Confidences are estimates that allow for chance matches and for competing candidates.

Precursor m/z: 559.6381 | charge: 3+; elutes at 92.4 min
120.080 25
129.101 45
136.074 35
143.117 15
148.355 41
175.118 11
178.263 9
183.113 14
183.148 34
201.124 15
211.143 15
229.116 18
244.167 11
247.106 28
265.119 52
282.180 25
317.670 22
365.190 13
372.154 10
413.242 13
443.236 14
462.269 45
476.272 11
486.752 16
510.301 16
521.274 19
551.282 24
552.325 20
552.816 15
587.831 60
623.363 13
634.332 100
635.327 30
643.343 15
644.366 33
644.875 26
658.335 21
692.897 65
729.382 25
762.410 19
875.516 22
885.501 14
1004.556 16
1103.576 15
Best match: EYPLAVELKPFTNR [99%]
Elemental formula: C78H121N19O22 | Calculated monoisotopic mass: 1675.8934 Da | Explained intensity: 58% | Bond coverage: 8 of 13 | Measured neutral mass: 1675.892 Da | Order taken from the database: E1-Y2, L8-K9, P10-N13
What each peak is:
- imm F, 120.080
- imm Y, 136.074
- y(1), 175.118
- internal PL-CO, 183.148
- internal VE-CO, 201.124
- internal PL, 211.143
- internal VE, 229.116
- a(2), 265.119
- internal PLA, 282.180
- y(5)++, 317.670
- b(3)-H2O, 372.154
- internal LAVE, 413.242
- y(12)+++, 462.269
- y(9)++, 552.325
- y(10)++, 587.831
- y(5), 634.332
- y(11)++, 644.366
- y(12)++, 692.897
- y(7), 875.516
- y(8), 1004.556

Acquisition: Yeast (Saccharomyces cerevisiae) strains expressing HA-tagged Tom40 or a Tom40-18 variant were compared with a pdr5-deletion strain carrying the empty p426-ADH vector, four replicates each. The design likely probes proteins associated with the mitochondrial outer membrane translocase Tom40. Experimental condition: organism: Saccharomyces cerevisiae. Proteolysis was carried out with trypsin. Spectra were acquired by HCD fragmentation.